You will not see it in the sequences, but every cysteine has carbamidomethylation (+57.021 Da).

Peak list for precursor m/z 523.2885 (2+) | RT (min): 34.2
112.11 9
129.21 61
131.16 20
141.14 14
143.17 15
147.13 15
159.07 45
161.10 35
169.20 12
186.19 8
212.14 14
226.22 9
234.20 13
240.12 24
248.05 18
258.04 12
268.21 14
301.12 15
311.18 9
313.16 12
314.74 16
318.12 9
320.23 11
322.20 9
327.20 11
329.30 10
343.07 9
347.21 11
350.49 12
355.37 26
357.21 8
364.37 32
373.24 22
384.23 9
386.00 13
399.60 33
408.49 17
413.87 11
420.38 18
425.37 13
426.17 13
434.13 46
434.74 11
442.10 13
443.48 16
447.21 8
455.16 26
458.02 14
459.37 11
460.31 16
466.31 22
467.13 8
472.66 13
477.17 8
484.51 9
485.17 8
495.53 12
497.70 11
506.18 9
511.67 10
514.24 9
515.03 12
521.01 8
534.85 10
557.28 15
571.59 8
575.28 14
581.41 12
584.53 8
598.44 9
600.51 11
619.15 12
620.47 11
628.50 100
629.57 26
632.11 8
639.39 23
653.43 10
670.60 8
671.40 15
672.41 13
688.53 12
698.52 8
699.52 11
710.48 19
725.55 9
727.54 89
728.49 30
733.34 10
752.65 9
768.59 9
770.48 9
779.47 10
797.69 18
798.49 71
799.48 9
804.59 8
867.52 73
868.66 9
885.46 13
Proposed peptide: KMISPAVASAA, confident, 99%
Modified residues: none
Formula: C45H80N12O14S
Calculated mass: 1044.5638 Da
Precursor mass error: -1.3 ppm
Matched intensity: 33%
Bond coverage: 7 of 10
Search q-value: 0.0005
Interpreted peaks: 161.10 -> y2; 248.05 -> y3; 364.37 -> b7^2+; 373.24 -> b3; 460.31 -> b4; 514.24 -> p-H2O^2+; 557.28 -> b5; 628.50 -> b6; 629.57 -> b6 iso1; 727.54 -> b7; 728.49 -> b7 iso1; 798.49 -> b8; 799.48 -> b8 iso1; 867.52 -> b9-H2O; 868.66 -> b9-H2O iso1; 885.46 -> b9

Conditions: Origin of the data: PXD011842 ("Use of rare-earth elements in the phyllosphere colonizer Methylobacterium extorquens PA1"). The sample was obtained from Methylorubrum extorquens PA1. Sample details: strain: PA1; material: bacterial cells. Proteins were digested with trypsin. Instrument: Orbitrap Fusion (fragmentation by HCD). Fragment masses are of low resolution, good to about 0.5 m/z.